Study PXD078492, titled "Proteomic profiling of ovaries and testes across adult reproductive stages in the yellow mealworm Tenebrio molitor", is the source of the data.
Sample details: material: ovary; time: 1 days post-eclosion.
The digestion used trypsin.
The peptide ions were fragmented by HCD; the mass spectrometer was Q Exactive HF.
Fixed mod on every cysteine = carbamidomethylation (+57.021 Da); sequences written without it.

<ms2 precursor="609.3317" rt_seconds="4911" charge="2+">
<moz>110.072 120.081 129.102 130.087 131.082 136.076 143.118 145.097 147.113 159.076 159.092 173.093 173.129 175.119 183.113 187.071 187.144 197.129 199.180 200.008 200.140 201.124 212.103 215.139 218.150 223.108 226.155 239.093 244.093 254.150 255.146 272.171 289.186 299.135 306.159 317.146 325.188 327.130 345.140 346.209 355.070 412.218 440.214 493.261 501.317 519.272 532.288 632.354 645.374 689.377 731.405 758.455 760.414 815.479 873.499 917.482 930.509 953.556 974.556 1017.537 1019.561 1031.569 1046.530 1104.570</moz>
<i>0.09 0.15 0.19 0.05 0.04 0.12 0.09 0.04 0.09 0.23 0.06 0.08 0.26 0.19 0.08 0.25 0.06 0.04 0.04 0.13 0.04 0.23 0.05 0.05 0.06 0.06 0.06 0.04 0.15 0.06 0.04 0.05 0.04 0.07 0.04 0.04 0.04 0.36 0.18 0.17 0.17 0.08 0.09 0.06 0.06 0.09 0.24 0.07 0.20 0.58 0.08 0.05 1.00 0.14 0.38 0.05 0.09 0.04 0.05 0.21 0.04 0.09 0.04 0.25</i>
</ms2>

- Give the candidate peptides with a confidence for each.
  ISSDGLLWGAAK (99%)

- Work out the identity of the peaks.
  147.113 is y(1) +K, 218.150 is y(2) +A, 289.186 is y(3) +A, 346.209 is y(4) +G, 532.288 is y(5) +W, 645.374 is y(6) +L, 758.455 is y(7) +L, 815.479 is y(8) +G, 930.509 is y(9) +D, 1017.537 is y(10) +S, 1104.570 is y(11) +S, 201.124 is b(2) +IS, 129.102 is y(1)-H2O, 130.087 is y(1)-NH3, 200.140 is y(2)-H2O, 183.113 is b(2)-H2O, 173.129 is a(2), 159.092 is Imm-W

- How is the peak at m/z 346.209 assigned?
  The peak at m/z 346.209 belongs to y(4), i.e. the last 4 residues (GAAK), charge 1+.

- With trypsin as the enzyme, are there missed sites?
  It has none.